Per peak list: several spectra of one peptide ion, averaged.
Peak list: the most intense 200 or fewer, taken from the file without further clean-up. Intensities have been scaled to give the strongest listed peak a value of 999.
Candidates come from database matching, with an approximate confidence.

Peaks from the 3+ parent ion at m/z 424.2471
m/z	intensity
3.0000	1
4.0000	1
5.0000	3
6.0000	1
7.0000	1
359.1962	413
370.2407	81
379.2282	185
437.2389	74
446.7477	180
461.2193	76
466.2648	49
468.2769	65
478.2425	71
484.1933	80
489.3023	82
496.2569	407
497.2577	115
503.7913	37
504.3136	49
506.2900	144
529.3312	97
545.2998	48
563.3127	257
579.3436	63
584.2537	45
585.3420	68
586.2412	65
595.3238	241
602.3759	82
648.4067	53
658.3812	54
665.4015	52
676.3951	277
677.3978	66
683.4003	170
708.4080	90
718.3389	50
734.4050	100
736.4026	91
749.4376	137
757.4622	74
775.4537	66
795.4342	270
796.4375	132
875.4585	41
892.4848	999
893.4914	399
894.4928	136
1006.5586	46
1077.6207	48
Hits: {"PPAIPSLVHPSR": "99%"}
PTMs: none
Elemental formula: C58H95N17O15
Intensity explained: 74%
Order not shown by the fragments: P1-I4, P10-R12
Annotated peaks: 892.4848 is y8, 359.1962 is y3, 496.2569 is y4, 893.4914 is y8 M+1, 676.3951 is b7, 795.4342 is y7, 563.3127 is b6, 595.3238 is y5, 379.2282 is b4, 446.7477 is y8++, 894.4928 is y8 M+2, 796.4375 is y7 M+1, 497.2577 is y4 M+1, 708.4080 is y6, 437.2389 is internal SLVH, 757.4622 is b8-H2O, 478.2425 is y4-H2O, 775.4537 is b8, 677.3978 is b7 M+1, 579.3436 is internal PAIPSL, 658.3812 is b7-H2O, 648.4067 is a7, 466.2648 is internal PAIPS, 545.2998 is b6-H2O, 875.4585 is y8-NH3

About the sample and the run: The sample comes from Zea mays. Acquired with CID fragmentation.